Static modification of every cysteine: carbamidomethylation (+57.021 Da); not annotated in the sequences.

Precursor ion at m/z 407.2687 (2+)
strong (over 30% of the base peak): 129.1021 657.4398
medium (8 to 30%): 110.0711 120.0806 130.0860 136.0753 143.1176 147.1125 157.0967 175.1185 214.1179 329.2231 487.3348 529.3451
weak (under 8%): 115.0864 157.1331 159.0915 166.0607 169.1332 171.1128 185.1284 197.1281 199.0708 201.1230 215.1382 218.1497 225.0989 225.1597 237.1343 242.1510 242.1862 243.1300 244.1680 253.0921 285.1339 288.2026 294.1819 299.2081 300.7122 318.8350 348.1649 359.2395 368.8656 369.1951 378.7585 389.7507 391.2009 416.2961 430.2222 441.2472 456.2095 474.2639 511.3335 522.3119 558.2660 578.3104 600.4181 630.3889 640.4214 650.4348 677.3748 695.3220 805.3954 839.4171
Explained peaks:
129.1021 a2
130.0860 y1-NH3
143.1176 int(GL-CO)
147.1125 y1
157.0967 b2
157.1331 int(LA-CO)
171.1128 int(GL)
185.1284 int(LA)
214.1179 b3
242.1510 int(GLA)
244.1680 y4^2
300.7122 y5^2
329.2231 y6^2
378.7585 y7^2
416.2961 y3
487.3348 y4
600.4181 y5
657.4398 y6
Call: GVGLALRK, 90%; else GVGIALRK, 10%
The I/L forms fit the peaks equally well.
Modifications: none | Monoisotopic mass: 812.5232 Da | Precursor error: -0.5 ppm | Bonds covered: 6 of 7 | Neutral mass: 812.523 Da | Stretches of unproven order: L6-R7

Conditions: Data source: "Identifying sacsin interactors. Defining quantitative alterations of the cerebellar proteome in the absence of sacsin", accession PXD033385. Species listed for the study: Homo sapiens and Mus musculus. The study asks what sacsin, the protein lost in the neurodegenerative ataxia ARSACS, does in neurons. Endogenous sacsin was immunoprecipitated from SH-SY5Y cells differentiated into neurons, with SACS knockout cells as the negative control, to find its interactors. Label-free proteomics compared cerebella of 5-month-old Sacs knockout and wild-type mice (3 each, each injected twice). The sample: strain: C57BL/6; material: cerebellum; genotype: Sacs knockout; extract: whole tissue lysate (8 M urea); method: Orbitrap Exploris 480. Digestion protease: trypsin. Fragmentation method: HCD.